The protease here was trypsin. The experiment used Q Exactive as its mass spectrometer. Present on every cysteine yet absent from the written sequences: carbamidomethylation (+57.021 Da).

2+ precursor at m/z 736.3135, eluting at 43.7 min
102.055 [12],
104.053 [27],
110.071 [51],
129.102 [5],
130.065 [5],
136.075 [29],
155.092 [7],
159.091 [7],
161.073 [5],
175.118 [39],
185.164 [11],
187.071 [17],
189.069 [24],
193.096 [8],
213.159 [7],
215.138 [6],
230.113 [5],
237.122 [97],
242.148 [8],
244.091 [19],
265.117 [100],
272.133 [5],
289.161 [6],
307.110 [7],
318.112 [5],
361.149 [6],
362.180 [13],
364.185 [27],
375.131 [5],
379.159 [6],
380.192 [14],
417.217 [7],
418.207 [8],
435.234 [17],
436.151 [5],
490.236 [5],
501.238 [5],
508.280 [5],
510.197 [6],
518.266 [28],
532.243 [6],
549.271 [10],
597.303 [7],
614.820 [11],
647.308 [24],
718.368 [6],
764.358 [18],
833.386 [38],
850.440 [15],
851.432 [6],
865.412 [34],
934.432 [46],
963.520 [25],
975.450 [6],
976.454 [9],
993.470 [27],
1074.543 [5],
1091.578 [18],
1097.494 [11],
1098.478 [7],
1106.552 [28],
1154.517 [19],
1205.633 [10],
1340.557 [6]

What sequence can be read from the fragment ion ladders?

Precursor: m/z 736.3135; charge: 2+; neutral mass: 1470.612 Da.

The y series is read from the C-terminus and starts from water plus a proton (19.018):
y1 175.118: +156.100 = R
y2 289.161: +114.043 = N
y3 417.217: +128.056 = Q
y4 518.266: +101.049 = T
y5 647.308: +129.042 = E
y6 833.386: +186.078 = W
y7 934.432: +101.046 = T
y8 1097.494: +163.062 = Y
y9 1154.517: +57.023 = G
End of the y ladder to MH+: 317.10 = possibly M + W (order not shown)

b-ion series, N-terminus onward, starting at 1.007 (a proton):
b2 189.069: +188.062 = possibly G + M, or S + T (order not shown)
b3 318.112: +129.043 = E
b4 375.131: +57.019 = G

Together the steps give (188.062 Da)EGYTWETQNR, with each open stretch written as its mass.

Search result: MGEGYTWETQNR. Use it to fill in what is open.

Gap 188.062 -> MG (188.062)
Peptide mass: 1470.620 Da (calculated).

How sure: 0.99
Peaks accounted for: 102.055: imm E | 104.053: imm M | 136.075: imm Y | 159.091: imm W | 161.073: a2 | 175.118: y1 | 189.069: b2 | 244.091: internal GEG | 272.133: y2-NH3 | 289.161: y2 | 318.112: b3 | 375.131: b4 | 417.217: y3 | 501.238: y4-NH3 | 518.266: y4 | 647.308: y5 | 833.386: y6 | 934.432: y7 | 1097.494: y8 | 1154.517: y9
Probably mixed in: TYVLQTSQNPYR (2+, m/z 735.37): 265.117: b2 | 364.185: b3 | 435.234: y3 | 549.271: y4 | 865.412: y7 | 993.470: y8 | 1106.552: y9